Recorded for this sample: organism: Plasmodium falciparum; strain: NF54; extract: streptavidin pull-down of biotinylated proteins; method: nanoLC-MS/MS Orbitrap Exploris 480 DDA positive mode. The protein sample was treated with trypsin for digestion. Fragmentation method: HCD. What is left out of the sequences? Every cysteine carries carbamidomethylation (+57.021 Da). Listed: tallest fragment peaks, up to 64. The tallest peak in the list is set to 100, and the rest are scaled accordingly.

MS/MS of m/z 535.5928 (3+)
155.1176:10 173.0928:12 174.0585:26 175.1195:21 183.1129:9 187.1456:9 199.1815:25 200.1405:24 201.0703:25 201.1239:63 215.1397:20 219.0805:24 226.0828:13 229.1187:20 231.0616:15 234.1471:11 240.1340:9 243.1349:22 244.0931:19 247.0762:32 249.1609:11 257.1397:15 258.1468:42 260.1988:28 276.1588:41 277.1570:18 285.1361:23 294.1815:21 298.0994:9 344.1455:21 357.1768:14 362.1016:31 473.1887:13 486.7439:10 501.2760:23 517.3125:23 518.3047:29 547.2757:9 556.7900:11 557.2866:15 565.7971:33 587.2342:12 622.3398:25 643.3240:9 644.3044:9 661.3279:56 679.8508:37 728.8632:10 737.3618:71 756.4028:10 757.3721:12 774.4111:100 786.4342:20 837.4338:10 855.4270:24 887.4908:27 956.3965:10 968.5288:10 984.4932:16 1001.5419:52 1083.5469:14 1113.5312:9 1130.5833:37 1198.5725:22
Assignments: 276.1588 y2+ +EK, 547.2757 y4+ +RD, 661.3279 y5+ +N, 774.4111 y6+ +I, 887.4908 y7+ +I, 1001.5419 y8+ +N, 501.2760 y8++, 1130.5833 y9+ +E, 565.7971 y9++, 622.3398 y10++ +I, 679.8508 y11++ +D, 737.3618 y12++ +D, 247.0762 b2+ +MD, 362.1016 b3+ +D, 258.1468 y2-H2O+, 643.3240 y5-H2O+, 644.3044 y5-NH3+, 756.4028 y6-H2O+, 757.3721 y6-NH3+, 984.4932 y8-NH3+, 556.7900 y9-H2O++, 557.2866 y9-NH3++, 728.8632 y12-NH3++, 219.0805 a2+, 201.1239 internal-DI-CO, 215.1397 internal-IE-CO, 226.0828 internal-EN-H2O, 229.1187 internal-DI, 231.0616 internal-DD, 243.1349 internal-IE, 244.0931 internal-EN, 344.1455 internal-DDI, 357.1768 internal-IEN, 473.1887 internal-DDIE
Rank 1: MDDIENIINRDEK, probability 0.99
Theoretical neutral mass: 1603.7512 Da; Cleavages seen: 10 of 12; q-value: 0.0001; Residues the ladder does not order: R10-D11, E12-K13